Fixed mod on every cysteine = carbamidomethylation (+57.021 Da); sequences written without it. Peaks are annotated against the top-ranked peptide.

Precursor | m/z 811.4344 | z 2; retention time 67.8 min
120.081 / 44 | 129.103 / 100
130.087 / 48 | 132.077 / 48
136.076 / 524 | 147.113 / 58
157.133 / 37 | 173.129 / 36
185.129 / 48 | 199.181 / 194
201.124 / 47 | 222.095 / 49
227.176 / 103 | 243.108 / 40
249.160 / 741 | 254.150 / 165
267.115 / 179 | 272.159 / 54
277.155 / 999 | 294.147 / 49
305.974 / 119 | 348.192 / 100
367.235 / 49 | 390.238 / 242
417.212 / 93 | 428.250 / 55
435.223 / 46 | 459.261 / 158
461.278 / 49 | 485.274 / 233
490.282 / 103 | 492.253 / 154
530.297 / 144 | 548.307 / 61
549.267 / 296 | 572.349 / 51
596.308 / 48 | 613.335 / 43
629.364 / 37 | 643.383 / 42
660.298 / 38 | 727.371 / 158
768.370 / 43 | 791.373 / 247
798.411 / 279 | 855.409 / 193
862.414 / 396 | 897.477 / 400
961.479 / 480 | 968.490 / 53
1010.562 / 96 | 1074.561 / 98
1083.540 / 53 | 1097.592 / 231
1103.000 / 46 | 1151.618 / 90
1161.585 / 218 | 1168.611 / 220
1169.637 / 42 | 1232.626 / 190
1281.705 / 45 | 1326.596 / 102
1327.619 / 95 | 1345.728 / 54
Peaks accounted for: y1 +K at 147.113 | y2 +M(+15.99) at 294.147 | y4 +PT at 492.253 | y5 +G at 549.267 | y7 +NQ at 791.373 | y8 +A at 862.414 | y9 +V at 961.479 | y10 +I at 1074.561 | y11 +S at 1161.585 | y12 +A at 1232.626 | y13 +I at 1345.728 | b2 +LY at 277.155 | b3 +I at 390.238 | b4 +A at 461.278 | b5 +S at 548.307 | y1-H2O at 129.103 | y1-NH3 at 130.087 | y4-CH4SO at 428.250 | y5-CH4SO at 485.274 | y6-CH4SO at 613.335 | y6-NH3 at 660.298 | y7-CH4SO at 727.371 | y8-CH4SO at 798.411 | y9-CH4SO at 897.477 | y10-CH4SO at 1010.562 | y11-CH4SO at 1097.592 | b5-H2O at 530.297 | b6-H2O at 643.383 | a2 at 249.160 | internal IA-CO at 157.133 | internal SI-CO at 173.129 | internal IA at 185.129 | internal SI at 201.124 | internal NQ at 243.108 | internal IAS-H2O at 254.150 | internal IAS at 272.159 | internal YIA at 348.192 | internal YIAS at 435.223 | Imm-Y at 136.076
Candidate sequences:
* LYIASIVANQGPTM(+15.99)K (confidence 0.99)
Share of listed intensity explained: 76%
Backbone bonds with an ion: 11 of 14
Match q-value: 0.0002
Protein's organism: Clostridioides difficile
Neutral mass: 1620.854 Da
Order taken from the database: L1-Y2, N9-Q10, P12-T13
Probable co-eluting peptide: MYDENLSYDMALR/2 at m/z 810.86, with y4 at 490.282 | y6 at 768.370 | y7 at 855.409 | y8 at 968.490 | y11 at 1326.596

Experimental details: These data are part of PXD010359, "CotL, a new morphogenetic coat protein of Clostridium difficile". Species sampled: Clostridioides difficile 630. The sample: strain: 630; material: spores; extract: total spore proteins, urea 8 M. Protease for the digest: trypsin. Instrument and fragmentation method: Q Exactive HF, HCD.